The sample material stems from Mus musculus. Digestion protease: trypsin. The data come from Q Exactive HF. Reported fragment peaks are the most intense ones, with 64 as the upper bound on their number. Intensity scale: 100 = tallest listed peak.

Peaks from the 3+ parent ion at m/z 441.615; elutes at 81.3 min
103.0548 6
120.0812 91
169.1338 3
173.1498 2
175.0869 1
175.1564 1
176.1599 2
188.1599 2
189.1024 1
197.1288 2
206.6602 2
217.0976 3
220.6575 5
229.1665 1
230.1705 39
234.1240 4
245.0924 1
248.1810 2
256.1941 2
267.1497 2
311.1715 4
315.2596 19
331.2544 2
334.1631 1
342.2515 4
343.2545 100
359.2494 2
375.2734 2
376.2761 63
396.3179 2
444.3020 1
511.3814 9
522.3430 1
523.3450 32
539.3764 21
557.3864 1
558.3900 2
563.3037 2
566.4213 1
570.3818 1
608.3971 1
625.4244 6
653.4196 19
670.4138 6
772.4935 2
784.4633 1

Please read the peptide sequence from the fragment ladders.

The neutral mass of the precursor (m/z 441.615, 3+) is 1321.823 Da.

Take water plus a proton (19.018) as the start and read the y series from the C-terminus:
y1 376.2761: +357.2583 = K(+229.16)
y2 523.3450: +147.0689 = F
y3 670.4138: +147.0688 = F
y4 784.4633: +114.0495 = N
Delta (MH+ - last y): 538.37 = a gap (residues unknown)

Reading from the N-terminal end, the b series starts at a proton (1.007):
b1 343.2545: +342.2472 = L/I with the terminal +229.16
b3 539.3764: +196.1219 = a gap that may be P + V (this step gives no order)
b4 653.4196: +114.0432 = N
Subtract the last b ion from the whole peptide (MH+, less water): 651.40 = a gap (residues unknown)

Partial sequence: [TMT6plex]-L(196.1219 Da)NFFK[TMT6plex]. Mass does not tell L from I, so L stands for either.

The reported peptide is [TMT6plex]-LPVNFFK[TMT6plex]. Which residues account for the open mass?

The gap of 196.1219 is PV, calculated 196.121.
Peptide mass: 1321.816 Da (calculated).

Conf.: near certain, 99%
Matched peaks:
120.08 imm. F
169.13 int PV-28
197.13 int PV
230.17 intact tag
311.17 int PVN
315.26 a1
343.25 b1
359.25 y1-17
376.28 y1
511.38 a3
523.35 y2
539.38 b3
625.42 a4
653.42 b4
670.41 y3
784.46 y4